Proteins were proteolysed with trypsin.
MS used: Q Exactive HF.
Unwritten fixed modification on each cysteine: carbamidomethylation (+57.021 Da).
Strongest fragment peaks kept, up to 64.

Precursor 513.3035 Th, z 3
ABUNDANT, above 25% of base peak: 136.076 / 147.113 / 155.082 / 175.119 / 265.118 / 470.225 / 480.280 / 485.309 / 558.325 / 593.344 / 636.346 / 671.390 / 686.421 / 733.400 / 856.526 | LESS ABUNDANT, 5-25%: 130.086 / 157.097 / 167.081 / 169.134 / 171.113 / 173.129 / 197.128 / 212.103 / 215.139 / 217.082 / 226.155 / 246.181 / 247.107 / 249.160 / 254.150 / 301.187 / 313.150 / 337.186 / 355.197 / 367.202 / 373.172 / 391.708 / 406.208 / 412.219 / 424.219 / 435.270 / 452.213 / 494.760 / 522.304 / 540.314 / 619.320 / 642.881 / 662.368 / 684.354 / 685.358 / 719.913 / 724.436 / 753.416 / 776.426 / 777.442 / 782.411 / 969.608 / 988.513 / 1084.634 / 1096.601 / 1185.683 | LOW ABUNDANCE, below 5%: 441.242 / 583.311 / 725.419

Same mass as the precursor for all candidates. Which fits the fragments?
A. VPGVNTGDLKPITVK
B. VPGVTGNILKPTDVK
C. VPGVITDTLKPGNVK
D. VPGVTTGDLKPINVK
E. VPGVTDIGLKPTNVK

Candidate E.

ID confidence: near certain
Annotated peaks:
558.325  y5
856.526  y8
671.390  y13++
485.309  y9++
155.082  int PG
470.225  int PGVTD
480.280  y14+++
593.344  y11++
686.421  y6
147.113  y1
130.086  y1-NH3
254.150  b3
373.172  int GVTD
540.314  y5-H2O
642.881  y12++
412.219  int PTNV
313.150  int PTN
1185.683  y11
157.097  int GV
969.608  y9
169.134  a2
217.082  int TD
1084.634  y10
246.181  y2
197.128  b2
171.113  int IG
226.155  a3
355.197  int PGVT
719.913  y14++
583.311  int PGVTDI
441.242  int KPTN